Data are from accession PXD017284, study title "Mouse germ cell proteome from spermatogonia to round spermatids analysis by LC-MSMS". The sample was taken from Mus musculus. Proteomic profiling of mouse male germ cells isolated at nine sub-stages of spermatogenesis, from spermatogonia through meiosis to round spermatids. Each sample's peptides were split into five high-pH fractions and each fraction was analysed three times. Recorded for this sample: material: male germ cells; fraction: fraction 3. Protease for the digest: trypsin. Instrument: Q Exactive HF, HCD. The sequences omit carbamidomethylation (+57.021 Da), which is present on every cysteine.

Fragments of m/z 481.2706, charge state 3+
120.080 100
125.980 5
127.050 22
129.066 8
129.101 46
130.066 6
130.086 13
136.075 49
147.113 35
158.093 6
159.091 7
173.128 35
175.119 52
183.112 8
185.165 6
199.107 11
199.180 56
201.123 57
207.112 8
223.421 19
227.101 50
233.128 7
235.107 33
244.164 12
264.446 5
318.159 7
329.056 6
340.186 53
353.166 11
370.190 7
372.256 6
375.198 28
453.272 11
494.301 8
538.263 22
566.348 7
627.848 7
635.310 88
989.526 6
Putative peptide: LLPELLQPYAER
Assignment confidence: 0.99
Mods: none
Molecular formula: C67H108N16O19
Calculated monoisotopic mass: 1440.7977 Da
Intensity explained: 42%
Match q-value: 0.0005
Source protein: Bifunctional coenzyme A synthase (Coasy, Q9DBL7)
Observed mass: 1440.790 Da
Matched peaks:
immonium Y 136.075
y1-NH3 158.093
y1 175.119
a2 199.180
y5 2+ 318.159
int LPE 340.186
y3 375.198
b4 453.272
y4 538.263
b5 566.348
y5 635.310
y8 989.526